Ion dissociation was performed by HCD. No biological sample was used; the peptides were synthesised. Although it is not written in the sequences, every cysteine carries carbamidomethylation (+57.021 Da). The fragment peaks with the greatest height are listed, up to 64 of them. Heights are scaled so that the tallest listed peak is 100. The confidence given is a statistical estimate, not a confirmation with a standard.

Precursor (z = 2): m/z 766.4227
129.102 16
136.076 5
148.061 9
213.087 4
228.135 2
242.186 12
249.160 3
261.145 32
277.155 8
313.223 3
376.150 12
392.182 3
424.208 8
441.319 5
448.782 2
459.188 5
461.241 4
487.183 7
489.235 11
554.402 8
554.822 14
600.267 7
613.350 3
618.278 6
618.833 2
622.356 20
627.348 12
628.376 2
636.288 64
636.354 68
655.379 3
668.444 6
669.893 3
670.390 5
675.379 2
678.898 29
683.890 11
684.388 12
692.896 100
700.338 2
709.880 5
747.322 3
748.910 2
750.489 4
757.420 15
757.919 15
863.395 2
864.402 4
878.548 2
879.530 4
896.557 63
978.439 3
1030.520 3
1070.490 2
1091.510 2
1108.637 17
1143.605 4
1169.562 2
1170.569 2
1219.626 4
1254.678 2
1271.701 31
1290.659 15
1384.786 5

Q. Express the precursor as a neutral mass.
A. That works out to 1530.831 Da: (m/z − 1.00728) × 2.

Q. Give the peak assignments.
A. 148.061 y1, 261.145 y2, 424.208 y3, 636.288 y5, 864.402 y7, 978.439 y8, 1219.626 y10, 1290.659 y11, 709.880 y12++, 242.186 b2, 313.223 b3, 441.319 b4, 554.402 b5, 668.444 b6, 896.557 b8, 448.782 b8++, 1108.637 b10, 554.822 b10++, 1271.701 b11, 636.354 b11++, 1384.786 b12, 692.896 b12++, 618.278 y5-H2O, 747.322 y6-H2O, 750.489 b7-NH3, 878.548 b8-H2O, 879.530 b8-NH3, 1254.678 b11-NH3, 627.348 b11-H2O++, 683.890 b12-H2O++, 684.388 b12-NH3++, 757.420 p-H2O++, 213.087 internal PD, 228.135 internal LN, 249.160 internal YL-CO, 277.155 internal YL, 376.150 internal PDY, 392.182 internal DYL, 489.235 internal PDYL, 136.076 immonium Y, 757.919 p-H2O++ 13C

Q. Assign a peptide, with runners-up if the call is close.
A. LKAKLNVEPDYLE (0.99)